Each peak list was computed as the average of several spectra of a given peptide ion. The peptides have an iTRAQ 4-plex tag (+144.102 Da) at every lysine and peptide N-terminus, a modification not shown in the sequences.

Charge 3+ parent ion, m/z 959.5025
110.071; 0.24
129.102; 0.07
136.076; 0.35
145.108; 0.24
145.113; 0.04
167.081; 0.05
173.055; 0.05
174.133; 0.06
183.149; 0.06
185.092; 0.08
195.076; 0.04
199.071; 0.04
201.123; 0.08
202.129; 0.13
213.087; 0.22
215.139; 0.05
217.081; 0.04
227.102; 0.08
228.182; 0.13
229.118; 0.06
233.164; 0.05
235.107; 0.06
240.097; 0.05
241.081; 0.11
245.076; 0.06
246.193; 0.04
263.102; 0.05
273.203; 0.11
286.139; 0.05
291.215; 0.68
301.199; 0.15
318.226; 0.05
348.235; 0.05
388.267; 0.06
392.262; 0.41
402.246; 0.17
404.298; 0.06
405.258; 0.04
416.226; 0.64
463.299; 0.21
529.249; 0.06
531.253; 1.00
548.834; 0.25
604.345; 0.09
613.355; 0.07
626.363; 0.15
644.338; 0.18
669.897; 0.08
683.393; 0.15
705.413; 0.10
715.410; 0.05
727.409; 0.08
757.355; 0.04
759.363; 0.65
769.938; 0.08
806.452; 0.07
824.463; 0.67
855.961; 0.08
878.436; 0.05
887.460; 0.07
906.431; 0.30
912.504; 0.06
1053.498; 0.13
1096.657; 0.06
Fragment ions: y1 291.215, y2 392.262, y3 463.299, y4 626.363, y5 727.409, y6 824.463, y7 1096.657, y7 2+ 548.834, y8 2+ 613.355, y9 2+ 669.897, y10 2+ 705.413, y11 2+ 769.938, y13 2+ 855.961, y14 2+ 912.504, b1 202.129, b2 301.199, b3 416.226, b4 531.253, b5 644.338, b6 759.363, b7 906.431, b8 1053.498, y6-H2O 806.452, y8-H2O 2+ 604.345, a1 174.133, a2 273.203, a7 878.436, internal GD 173.055, internal DL-CO 201.123, internal DE-CO 217.081, internal DL 229.118, internal YA 235.107, internal DE 245.076, internal DF 263.102, internal IGD 286.139, internal EK 402.246, imm Y 136.076, whole tag 145.108
Plausible peptides:
1. GVDDLDFFIGDEAIEKPTYATK	0.99
Share of listed intensity explained: 79% | Residues the ladder does not order: G10-D11

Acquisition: Sample source (organism): Plasmodium falciparum. Precursor fragmentation: HCD.